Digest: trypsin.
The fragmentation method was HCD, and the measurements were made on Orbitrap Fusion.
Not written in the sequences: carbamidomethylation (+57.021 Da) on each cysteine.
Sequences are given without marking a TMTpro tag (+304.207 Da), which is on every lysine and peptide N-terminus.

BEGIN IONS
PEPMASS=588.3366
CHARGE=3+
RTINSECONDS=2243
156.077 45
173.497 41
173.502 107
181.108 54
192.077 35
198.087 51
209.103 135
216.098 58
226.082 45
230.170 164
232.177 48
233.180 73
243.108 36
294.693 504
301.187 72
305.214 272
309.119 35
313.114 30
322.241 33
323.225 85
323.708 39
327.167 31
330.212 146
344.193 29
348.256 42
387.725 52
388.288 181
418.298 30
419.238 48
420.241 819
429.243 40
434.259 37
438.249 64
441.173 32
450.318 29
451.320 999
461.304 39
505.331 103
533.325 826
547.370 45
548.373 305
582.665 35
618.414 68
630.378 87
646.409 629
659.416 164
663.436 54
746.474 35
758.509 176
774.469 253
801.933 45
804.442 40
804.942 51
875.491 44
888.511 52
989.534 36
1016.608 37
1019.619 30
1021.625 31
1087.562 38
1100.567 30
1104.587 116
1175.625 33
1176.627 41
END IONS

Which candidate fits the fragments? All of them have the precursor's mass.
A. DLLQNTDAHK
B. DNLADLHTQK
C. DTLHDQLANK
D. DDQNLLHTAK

Answer: A
The number of matched b and y ions is 15 for A, 2 for B, 2 for C and 2 for D.

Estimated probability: 99%
Fragment annotation: 451.320 -> y1 +K, 294.693 -> y2(2+) +H, 659.416 -> y3 +A, 330.212 -> y3(2+), 387.725 -> y4(2+) +D, 875.491 -> y5 +T, 438.249 -> y5(2+), 989.534 -> y6 +N, 420.241 -> b1 +D, 533.325 -> b2 +L, 646.409 -> b3 +L, 774.469 -> b4 +Q, 888.511 -> b5 +N, 1104.587 -> b7 +TD, 1175.625 -> b8 +A, 429.243 -> y5-H2O(2+), 1100.567 -> y7-NH3, 1087.562 -> b7-NH3, 505.331 -> a2, 618.414 -> a3, 746.474 -> a4, 582.665 -> precursor-NH3(3+), 181.108 -> int(AH-CO), 198.087 -> int(NT-H2O), 209.103 -> int(AH), 216.098 -> int(NT), 243.108 -> int(QN), 305.214 -> tag ion, 1176.627 -> b8 isotope